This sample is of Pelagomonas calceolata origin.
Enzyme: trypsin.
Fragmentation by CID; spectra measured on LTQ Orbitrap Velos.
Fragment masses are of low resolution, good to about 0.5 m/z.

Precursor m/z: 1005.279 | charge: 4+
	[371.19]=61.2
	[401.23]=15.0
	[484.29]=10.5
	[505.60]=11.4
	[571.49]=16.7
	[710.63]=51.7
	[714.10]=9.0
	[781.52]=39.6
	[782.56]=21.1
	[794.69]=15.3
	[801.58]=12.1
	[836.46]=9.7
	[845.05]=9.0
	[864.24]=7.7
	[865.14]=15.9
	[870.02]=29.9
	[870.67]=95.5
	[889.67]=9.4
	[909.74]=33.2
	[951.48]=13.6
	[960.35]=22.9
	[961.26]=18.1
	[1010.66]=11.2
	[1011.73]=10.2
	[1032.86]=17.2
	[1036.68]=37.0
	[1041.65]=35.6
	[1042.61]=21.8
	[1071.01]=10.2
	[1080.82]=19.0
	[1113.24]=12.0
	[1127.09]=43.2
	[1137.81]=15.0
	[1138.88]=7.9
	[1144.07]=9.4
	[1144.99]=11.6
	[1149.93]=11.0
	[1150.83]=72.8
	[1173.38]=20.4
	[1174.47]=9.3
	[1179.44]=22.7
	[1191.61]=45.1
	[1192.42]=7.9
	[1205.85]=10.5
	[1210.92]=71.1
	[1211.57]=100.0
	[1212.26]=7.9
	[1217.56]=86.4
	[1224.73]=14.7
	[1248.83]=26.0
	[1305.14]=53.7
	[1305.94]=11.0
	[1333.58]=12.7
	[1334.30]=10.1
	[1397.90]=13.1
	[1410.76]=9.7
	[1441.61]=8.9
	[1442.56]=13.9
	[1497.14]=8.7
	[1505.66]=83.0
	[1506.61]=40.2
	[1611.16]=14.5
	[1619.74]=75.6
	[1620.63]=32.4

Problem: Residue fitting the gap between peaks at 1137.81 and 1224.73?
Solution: Gap 86.92: serine (S), residue mass 87.03.

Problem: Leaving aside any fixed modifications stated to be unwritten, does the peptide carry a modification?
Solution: Yes, the peptide bears a TMT 6/10/11-plex tag on the N-terminus and a TMT 6/10/11-plex tag on K1.

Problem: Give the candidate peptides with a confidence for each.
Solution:
1. [TMT6plex]-K[TMT6plex]VDPTFGTDPATETYGLENLGESQPMPLSIPVR, probability 99%

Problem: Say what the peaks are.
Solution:
371.19 → y3
484.29 → y4
571.49 → y5
781.52 → y7
505.60 → y9^2
1137.81 → y10
1224.73 → y11
1410.76 → y13
801.58 → b3
401.23 → b3^2
710.63 → b9^2
794.69 → b11^2
845.05 → b12^2
909.74 → b13^2
1041.65 → b15^2
1127.09 → b17^2
1191.61 → b18^2
1305.14 → b20^2
1333.58 → b21^2
1397.90 → b22^2
1441.61 → b23^2
1505.66 → b24^2
1619.74 → b26^2
960.35 → b14^2 or y18-18^2
782.56 → y7 13C
1138.88 → y10 13C

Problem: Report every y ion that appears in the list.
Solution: y3, y4, y5, y7, y9, y10, y11 and y13.

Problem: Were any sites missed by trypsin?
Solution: 1 left uncut: after K1.

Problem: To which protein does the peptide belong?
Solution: DEK C-terminal domain-containing protein (PECAL_3P16750, A0A8J2SF50), residues 305 to 337.